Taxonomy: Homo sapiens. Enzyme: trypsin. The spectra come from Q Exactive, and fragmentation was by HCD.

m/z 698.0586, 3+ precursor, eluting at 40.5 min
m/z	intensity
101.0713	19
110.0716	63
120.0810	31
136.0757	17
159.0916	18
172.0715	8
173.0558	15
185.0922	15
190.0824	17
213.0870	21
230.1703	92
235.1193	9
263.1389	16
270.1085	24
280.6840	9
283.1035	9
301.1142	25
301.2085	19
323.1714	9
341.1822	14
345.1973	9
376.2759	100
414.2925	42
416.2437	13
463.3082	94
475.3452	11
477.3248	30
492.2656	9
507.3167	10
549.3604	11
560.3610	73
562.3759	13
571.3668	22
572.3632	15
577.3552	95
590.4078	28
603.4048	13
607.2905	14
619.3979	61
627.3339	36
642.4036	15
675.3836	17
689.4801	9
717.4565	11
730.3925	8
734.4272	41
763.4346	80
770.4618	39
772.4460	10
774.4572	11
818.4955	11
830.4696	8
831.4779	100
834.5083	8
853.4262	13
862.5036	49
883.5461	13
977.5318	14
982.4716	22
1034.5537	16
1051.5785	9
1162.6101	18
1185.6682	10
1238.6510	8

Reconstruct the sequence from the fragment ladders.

Neutral mass 2091.154 Da (precursor m/z 698.0586, 3+).

y ions: C-terminus first, starting mass water plus a proton (19.018):
y1 376.2759: +357.2581 = K(+229.16)
y2 463.3082: +87.0323 = S
y3 562.3759: +99.0677 = V
y4 619.3979: +57.0220 = G
y5 734.4272: +115.0293 = D
y6 831.4779: +97.0507 = P
Spacing between the final y ion and MH+: 1260.68 = a gap that this step does not resolve

b series (read from the N-terminus; start 1.007, a proton):
b1 301.2085: +300.2012 = A with the terminal +229.16
b2 414.2925: +113.0840 = L/I
b3 577.3552: +163.0627 = Y
b4 763.4346: +186.0794 = W
b5 862.5036: +99.0690 = V
b6 977.5318: +115.0282 = a gap consistent with D
b7 1034.5537: +57.0219 = G
b8 1162.6101: +128.0564 = Q

Given the precursor mass, the b ion at 1162.6101 and the y ion at 831.4779 break bonds that are 99.08 apart: V

Result: (tmt)-ALYWV[115.0282]GQVPDGVSK(tmt), incomplete where a mass is shown. I and L are not distinguished.

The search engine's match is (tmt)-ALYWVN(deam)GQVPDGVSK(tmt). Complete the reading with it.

115.0282 Da is N(deam), whose residues add up to 115.027.
Peptide mass: 2091.141 Da (calculated).

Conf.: confident, 99%
Annotated peaks: 101.0713 = immonium Q, 136.0757 = immonium Y, 159.0916 = immonium W, 173.0558 = int(N(deam)G), 185.0922 = int(PD-CO), 213.0870 = int(PD), 230.1703 = intact tag, 270.1085 = int(PDG), 301.1142 = int(N(deam)GQ), 301.2085 = b1, 376.2759 = y1, 414.2925 = b2, 416.2437 = y6++, 463.3082 = y2, 549.3604 = a3, 562.3759 = y3, 577.3552 = b3, 619.3979 = y4, 734.4272 = y5, 763.4346 = b4, 831.4779 = y6, 834.5083 = a5, 862.5036 = b5, 977.5318 = b6, 1034.5537 = b7, 1162.6101 = b8